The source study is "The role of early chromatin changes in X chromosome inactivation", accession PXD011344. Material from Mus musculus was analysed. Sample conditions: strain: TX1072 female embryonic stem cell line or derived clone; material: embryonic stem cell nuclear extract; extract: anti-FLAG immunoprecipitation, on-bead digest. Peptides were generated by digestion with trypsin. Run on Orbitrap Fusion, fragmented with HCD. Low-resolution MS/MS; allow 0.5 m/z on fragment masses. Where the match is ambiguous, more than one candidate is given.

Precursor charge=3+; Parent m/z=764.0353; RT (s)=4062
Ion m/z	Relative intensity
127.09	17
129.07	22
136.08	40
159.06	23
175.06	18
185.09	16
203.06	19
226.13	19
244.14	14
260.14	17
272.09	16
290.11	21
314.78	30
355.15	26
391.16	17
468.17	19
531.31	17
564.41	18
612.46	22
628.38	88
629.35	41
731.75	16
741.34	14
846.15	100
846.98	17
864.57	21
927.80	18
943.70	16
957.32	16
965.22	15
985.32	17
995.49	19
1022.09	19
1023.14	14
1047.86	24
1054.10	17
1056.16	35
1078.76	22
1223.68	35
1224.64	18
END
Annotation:
- y(2) +LK, 260.14
- y(11), 1223.68
- y(11)²⁺, 612.46
- y(15)²⁺, 846.15
- y(16)²⁺ +Y, 927.80
- b(2) +SD, 203.06
- b(3) +S, 290.11
- y(1)-H2O, 129.07
- b(2)-H2O, 185.09
- b(3)-H2O, 272.09
- a(2), 175.06
- Y immonium, 136.08
- y(11) iso1, 1224.64
Putative peptide: SDSFYPQELPDGHLTEVDLK
Match probability: 0.90
Other candidates: none
Elemental formula: C102H152N24O36
Precursor mass error: +1.7 ppm
Share of listed intensity explained: 37%
Backbone bonds with an ion: 6 of 19
Source protein: Centrosome-associated protein ALMS1 (Alms1, Q8K4E0)
Location: 1310-1329
Species: Mus musculus
Precursor neutral mass: 2289.084 Da
Order not fixed by the main ion series: S1-D2, P6-L9, P10-D18, L19-K20